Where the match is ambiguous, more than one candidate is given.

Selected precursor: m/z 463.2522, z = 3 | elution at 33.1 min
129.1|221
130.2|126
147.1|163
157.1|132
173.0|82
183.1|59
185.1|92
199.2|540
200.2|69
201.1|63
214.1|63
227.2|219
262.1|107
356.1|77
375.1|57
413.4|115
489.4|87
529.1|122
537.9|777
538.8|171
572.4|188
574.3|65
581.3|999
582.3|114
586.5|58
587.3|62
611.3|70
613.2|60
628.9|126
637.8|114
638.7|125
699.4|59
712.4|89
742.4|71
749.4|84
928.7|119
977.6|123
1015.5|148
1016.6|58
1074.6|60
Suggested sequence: ILSPLDRETTDK
Posterior probability: 99%
Mods: none; Monoisotopic mass: 1386.7355 Da; Precursor mass error: -0.5 ppm; Matched intensity: 63%; Bond coverage: 7 of 11; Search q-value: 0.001; Residues the ladder does not order: L5-D6, R7-T10
Peak annotations: 147.1 y1, 262.1 y2, 749.4 y6, 375.1 y6^2+, 977.6 y8, 489.4 y8^2+, 1074.6 y9, 537.9 y9^2+, 581.3 y10^2+, 637.8 y11^2+, 227.2 b2, 129.1 y1-H2O, 572.4 y10-H2O^2+, 628.9 y11-H2O^2+, 199.2 a2

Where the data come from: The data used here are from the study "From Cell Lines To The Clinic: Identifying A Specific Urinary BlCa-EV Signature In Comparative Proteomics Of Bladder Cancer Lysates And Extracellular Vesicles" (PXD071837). Source species: Homo sapiens. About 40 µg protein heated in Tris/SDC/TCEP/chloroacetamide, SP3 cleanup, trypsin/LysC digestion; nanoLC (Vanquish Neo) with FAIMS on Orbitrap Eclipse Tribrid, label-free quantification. The protease here was trypsin. Fragmentation: HCD; instrument: Orbitrap Eclipse. Fragment tolerance: 0.5 m/z.